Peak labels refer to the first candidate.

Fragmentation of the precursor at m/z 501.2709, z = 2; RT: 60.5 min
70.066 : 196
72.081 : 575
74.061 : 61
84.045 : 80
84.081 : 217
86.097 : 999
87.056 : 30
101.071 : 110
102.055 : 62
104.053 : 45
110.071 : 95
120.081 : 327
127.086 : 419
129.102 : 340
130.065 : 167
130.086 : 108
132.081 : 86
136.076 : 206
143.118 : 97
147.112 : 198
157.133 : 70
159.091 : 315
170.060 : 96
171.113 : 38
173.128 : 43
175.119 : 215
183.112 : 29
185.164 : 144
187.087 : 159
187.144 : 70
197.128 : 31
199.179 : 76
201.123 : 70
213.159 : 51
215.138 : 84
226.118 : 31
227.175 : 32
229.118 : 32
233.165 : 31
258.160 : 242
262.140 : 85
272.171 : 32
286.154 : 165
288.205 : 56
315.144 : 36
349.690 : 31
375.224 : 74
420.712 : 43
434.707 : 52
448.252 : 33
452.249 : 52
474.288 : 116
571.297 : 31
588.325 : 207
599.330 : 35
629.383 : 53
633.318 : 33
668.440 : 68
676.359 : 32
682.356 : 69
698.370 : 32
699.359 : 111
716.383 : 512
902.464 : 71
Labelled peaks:
y1 175.119
y2 288.205
y4 588.325
y5 716.383
y6 902.464
b2 286.154
y4-NH3 571.297
y5-NH3 699.359
a2 258.160
int. WQ 315.144
imm. V 72.081
imm. Q-NH3 84.045
imm. L/I 86.097
imm. N 87.056
imm. Q 101.071
imm. W 159.091
Likeliest peptide: VWQNWIR (very strong, 99%)
PTMs: none | Theoretical neutral mass: 1000.5243 Da | Precursor mass error: +3.0 ppm | Explained intensity: 45% | Cleavages seen: 5 of 6 | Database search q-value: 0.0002 | Protein's organism: Nasonia vitripennis | Order taken from the database: N4-W5

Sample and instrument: The sample was sourced from Nasonia vitripennis. Enzyme: trypsin. The data come from Q Exactive HF.